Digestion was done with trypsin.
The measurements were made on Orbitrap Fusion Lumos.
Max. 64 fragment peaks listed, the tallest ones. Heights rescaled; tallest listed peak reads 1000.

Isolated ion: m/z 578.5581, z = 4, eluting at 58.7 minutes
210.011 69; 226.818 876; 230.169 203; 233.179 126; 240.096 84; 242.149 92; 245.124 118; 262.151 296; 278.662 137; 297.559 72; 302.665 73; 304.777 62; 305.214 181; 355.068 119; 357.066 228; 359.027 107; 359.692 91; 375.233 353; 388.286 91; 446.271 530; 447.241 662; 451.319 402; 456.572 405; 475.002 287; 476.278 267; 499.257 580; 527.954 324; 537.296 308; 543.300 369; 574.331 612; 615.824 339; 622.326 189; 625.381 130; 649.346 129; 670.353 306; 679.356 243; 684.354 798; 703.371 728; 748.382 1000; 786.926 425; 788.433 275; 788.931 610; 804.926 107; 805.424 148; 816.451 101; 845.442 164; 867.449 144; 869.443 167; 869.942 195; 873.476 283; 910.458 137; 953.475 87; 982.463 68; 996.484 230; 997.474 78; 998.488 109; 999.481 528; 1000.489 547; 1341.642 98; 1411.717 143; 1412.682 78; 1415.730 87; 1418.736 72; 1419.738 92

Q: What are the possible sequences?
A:
* (+304.21)-TSEGFFRTHAGIEQAISR (confident)

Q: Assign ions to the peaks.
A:
242.149  int(AGI)
245.124  y2-NH3
262.151  y2
278.662  y5-H2O^2+
305.214  intact tag
375.233  y3
446.271  y4
456.572  b9^3+
499.257  b11^3+
574.331  y5
615.824  b8^2+
679.356  b4
684.354  b9^2+
703.371  y6
748.382  b11^2+
804.926  b12^2+
805.424  b12^2+ 13C
816.451  y7
845.442  y15^2+
869.443  b13^2+
869.942  b13^2+ 13C
873.476  y8
953.475  y17^2+

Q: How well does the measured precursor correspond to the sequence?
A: Calculated m/z: 578.5583; error: -0.4 ppm.

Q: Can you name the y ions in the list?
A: y2, y3, y4, y5, y6, y7, y8, y15 and y17.